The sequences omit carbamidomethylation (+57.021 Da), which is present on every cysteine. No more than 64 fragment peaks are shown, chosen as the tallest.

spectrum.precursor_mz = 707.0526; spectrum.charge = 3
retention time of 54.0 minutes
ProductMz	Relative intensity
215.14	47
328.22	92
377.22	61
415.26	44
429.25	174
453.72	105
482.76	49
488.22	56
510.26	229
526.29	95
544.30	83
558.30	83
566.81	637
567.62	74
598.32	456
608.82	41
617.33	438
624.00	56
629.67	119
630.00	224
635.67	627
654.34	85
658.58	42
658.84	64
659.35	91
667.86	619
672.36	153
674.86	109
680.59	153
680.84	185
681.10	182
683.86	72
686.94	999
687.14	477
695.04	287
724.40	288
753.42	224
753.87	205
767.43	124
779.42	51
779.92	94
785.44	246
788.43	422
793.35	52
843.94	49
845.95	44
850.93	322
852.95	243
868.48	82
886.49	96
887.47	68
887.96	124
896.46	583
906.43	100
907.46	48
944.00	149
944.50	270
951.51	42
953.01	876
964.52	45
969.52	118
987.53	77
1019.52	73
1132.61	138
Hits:
  TILSEQLTTPAQT[Dehydrated]PVQPQGK, probability 0.85
  other, probability 0.15
Mods: dehydration on T13
Elemental formula: C93H155N25O31
Calculated monoisotopic mass: 2118.1321 Da
Mass error: +1.8 ppm
Explained intensity: 61%
Assigned peaks:
429.25 y4
753.42 y7
377.22 y7²⁺
964.52 y9
482.76 y9²⁺
1132.61 y11
566.81 y11²⁺
617.33 y12²⁺
667.86 y13²⁺
724.40 y14²⁺
788.43 y15²⁺
852.95 y16²⁺
896.46 y17²⁺
953.01 y18²⁺
635.67 y18³⁺
215.14 b2
328.22 b3
415.26 b4
544.30 b5
672.36 b6
785.44 b7
886.49 b8
987.53 b9
558.30 y11-NH3²⁺
608.82 y12-NH3²⁺
659.35 y13-NH3²⁺
779.42 y15-H2O²⁺
779.92 y15-NH3²⁺
843.94 y16-H2O²⁺
887.96 y17-NH3²⁺
944.00 y18-H2O²⁺
944.50 y18-NH3²⁺
526.29 b5-H2O
654.34 b6-H2O
767.43 b7-H2O
868.48 b8-H2O
969.52 b9-H2O

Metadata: The specimen is from Salmonella enterica subsp. enterica serovar Typhimurium str. LT2. Sample conditions: strain: LT2; treatment: DSSO cross-linker. Proteolytic enzyme: trypsin. Acquired on Orbitrap Fusion Lumos with CID.